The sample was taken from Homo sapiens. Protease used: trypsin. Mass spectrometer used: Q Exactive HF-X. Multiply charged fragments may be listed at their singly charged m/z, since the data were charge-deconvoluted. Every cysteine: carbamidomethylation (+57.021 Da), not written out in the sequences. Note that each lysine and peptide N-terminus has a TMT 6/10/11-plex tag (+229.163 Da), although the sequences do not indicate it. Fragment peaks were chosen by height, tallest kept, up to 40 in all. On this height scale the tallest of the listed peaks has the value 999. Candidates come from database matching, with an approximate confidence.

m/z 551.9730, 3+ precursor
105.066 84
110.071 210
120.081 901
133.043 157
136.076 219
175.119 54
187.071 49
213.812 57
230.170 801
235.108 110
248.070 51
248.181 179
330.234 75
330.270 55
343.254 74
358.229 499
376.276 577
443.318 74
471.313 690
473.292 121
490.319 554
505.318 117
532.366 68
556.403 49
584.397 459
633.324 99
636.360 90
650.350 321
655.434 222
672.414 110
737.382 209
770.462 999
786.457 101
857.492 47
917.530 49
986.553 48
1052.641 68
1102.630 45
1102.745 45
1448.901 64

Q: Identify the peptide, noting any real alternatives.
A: QLLADFSCNK, probability 99%

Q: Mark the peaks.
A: 376.28 = y1, 490.32 = y2, 650.35 = y3, 737.38 = y4, 358.23 = b1, 471.31 = b2, 584.40 = b3, 655.43 = b4, 770.46 = b5, 917.53 = b6, 473.29 = y2-NH3, 633.32 = y3-NH3, 986.55 = b7-H2O, 330.23 = a1, 443.32 = a2, 556.40 = a3, 187.07 = internal AD, 235.11 = internal FS, 248.07 = internal SC, 120.08 = imm F, 133.04 = imm C(cam), 230.17 = cleaved tag

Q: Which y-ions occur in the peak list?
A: y1, y2, y3 and y4.

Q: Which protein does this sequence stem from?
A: Protein-glutamine gamma-glutamyltransferase E (TGM3, Q08188), residues 670 to 679.